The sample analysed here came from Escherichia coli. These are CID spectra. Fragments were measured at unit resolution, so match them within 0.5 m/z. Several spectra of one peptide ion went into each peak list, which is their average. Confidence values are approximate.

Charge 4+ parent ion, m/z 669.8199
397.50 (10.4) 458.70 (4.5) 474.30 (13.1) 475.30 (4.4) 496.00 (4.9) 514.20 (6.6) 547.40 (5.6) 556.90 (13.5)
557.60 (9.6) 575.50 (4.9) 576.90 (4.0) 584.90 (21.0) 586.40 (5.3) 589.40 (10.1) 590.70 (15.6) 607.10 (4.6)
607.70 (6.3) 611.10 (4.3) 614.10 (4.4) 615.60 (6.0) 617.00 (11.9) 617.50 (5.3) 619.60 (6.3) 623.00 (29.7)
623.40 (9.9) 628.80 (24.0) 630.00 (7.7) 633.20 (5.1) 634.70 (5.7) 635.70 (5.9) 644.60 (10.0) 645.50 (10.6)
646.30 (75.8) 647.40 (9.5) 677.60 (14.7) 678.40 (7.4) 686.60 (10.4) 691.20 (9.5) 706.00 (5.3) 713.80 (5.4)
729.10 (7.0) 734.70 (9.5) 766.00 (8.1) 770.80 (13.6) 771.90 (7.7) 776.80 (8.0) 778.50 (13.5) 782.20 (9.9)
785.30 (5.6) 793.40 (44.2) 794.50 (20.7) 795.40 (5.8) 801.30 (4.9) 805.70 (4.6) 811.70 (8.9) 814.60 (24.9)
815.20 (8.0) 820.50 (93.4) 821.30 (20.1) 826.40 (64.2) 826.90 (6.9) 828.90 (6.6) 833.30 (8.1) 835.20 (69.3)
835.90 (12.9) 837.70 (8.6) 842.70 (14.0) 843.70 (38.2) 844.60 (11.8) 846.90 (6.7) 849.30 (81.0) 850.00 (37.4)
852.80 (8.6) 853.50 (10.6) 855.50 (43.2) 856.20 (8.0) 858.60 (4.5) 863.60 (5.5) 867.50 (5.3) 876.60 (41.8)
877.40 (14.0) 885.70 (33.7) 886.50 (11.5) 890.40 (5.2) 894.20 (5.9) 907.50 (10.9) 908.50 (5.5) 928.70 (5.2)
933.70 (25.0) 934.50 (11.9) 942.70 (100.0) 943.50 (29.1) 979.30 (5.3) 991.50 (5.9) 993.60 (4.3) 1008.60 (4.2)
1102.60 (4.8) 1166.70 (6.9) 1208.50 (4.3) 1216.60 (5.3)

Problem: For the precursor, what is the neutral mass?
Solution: The calculation (m/z − 1.00728) × 4 returns 2675.250 Da.

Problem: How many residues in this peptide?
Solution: The peptide has 23 residues.

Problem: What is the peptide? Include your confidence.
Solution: ISFQIHTYEHDPAETNFGDEVVK (prob. 99%)

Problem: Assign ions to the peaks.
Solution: {"942.70": "b16^2", "646.30": "y6", "835.20": "b14^2", "793.40": "y7", "855.50": "y22^3", "876.60": "b15-18^2", "843.70": "y15^2", "885.70": "b15^2", "628.80": "b10^2 or b16^3", "794.50": "y7+i", "474.30": "y4", "907.50": "y8", "397.50": "y7^2", "686.60": "b11^2", "589.40": "y5 or b5", "734.70": "b12^2 or y19^3", "647.40": "y6+i", "1166.70": "b20^2", "908.50": "y8+i", "475.30": "y4+i", "1208.50": "y11", "1008.60": "y9"}

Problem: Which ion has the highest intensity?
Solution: The m/z 942.70 peak is b16^2, meaning the first 16 residues (ISFQIHTYEHDPAETN), charge 2+.

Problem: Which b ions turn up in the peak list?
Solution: b11, b14, b15, b16 and b20.